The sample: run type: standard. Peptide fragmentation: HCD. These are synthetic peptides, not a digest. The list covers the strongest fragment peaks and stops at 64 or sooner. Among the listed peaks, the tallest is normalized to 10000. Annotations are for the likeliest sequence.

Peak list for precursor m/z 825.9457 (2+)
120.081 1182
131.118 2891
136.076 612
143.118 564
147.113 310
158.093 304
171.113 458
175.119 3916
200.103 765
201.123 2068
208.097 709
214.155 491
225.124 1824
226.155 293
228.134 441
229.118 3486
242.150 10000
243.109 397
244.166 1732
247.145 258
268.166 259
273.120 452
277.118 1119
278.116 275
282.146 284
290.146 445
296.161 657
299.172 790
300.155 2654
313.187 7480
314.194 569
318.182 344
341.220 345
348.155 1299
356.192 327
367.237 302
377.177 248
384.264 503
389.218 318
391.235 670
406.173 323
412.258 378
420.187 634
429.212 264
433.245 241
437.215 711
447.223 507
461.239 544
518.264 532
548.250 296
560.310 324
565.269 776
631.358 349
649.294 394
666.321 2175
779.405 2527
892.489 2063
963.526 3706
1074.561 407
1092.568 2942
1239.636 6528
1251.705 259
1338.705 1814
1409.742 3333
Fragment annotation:
m/z 175.119: y1
m/z 290.146: y2
m/z 437.215: y3
m/z 565.269: y4
m/z 666.321: y5
m/z 779.405: y6
m/z 892.489: y7
m/z 963.526: y8
m/z 1092.568: y9
m/z 1239.636: y10
m/z 1338.705: y11
m/z 1409.742: y12
m/z 242.150: b2
m/z 313.187: b3
m/z 412.258: b4
m/z 158.093: y1-NH3
m/z 273.120: y2-NH3
m/z 420.187: y3-NH3
m/z 548.250: y4-NH3
m/z 649.294: y5-NH3
m/z 1074.561: y9-H2O
m/z 225.124: b2-NH3
m/z 296.161: b3-NH3
m/z 214.155: a2
m/z 384.264: a4
m/z 143.118: int. AV-CO
m/z 171.113: int. AV
m/z 200.103: int. QA
m/z 247.145: int. VF
m/z 277.118: int. FE
m/z 299.172: int. QAV
m/z 318.182: int. AVF
m/z 348.155: int. FEA
m/z 447.223: int. AVFE
m/z 461.239: int. FEAL
m/z 120.081: F immonium
Assignment: LQAVFEALLTQFDR (0.99)
Calculated mass: 1649.8777 Da; Precursor error: -0.5 ppm; Order not fixed by the main ion series: L1-Q2